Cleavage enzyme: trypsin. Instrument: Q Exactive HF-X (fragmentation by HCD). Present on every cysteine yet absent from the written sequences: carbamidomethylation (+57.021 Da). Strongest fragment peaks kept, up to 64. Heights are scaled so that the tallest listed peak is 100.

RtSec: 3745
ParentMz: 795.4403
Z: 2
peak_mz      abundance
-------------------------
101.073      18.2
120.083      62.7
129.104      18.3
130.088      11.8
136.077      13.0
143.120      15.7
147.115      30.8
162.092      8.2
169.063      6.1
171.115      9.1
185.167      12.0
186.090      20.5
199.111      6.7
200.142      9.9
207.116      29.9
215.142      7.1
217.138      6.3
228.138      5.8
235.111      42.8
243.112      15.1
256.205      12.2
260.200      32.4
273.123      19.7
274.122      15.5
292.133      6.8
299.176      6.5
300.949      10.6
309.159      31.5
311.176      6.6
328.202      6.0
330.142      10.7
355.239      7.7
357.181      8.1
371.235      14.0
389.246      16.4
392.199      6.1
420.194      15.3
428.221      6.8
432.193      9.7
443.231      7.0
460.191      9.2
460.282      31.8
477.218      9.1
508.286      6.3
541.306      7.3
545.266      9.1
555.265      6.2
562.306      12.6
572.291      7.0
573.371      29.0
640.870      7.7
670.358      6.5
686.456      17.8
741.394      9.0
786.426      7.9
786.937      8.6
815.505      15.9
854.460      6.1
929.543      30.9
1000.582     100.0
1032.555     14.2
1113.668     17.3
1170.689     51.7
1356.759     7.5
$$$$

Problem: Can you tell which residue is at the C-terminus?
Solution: K (lysine).

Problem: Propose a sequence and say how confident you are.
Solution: FSGQGIANEILAEIK - 0.99

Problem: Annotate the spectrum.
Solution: 1000.582 (y9), 120.083 (imm F), 1170.689 (y11), 235.111 (b2), 260.200 (y2), 460.282 (y4), 929.543 (y8), 147.115 (y1), 207.116 (a2), 573.371 (y5), 186.090 (int(GQ)), 273.123 (int(SGQ)), 129.104 (y1-H2O), 101.073 (imm Q), 686.456 (y6), 1113.668 (y10), 389.246 (y3), 815.505 (y7), 143.120 (int(GI-CO)), 274.122 (b3-H2O), 420.194 (b4), 243.112 (int(GQG)), 371.235 (y3-H2O), 130.088 (y1-NH3), 460.191 (b5-NH3), 477.218 (b5), 171.115 (int(GI)), 357.181 (int(NEI)), 640.870 (y12-H2O^2+), 572.291 (b6-H2O), 428.221 (int(IANE)), 292.133 (b3), 299.176 (int(QGI)), 392.199 (a4)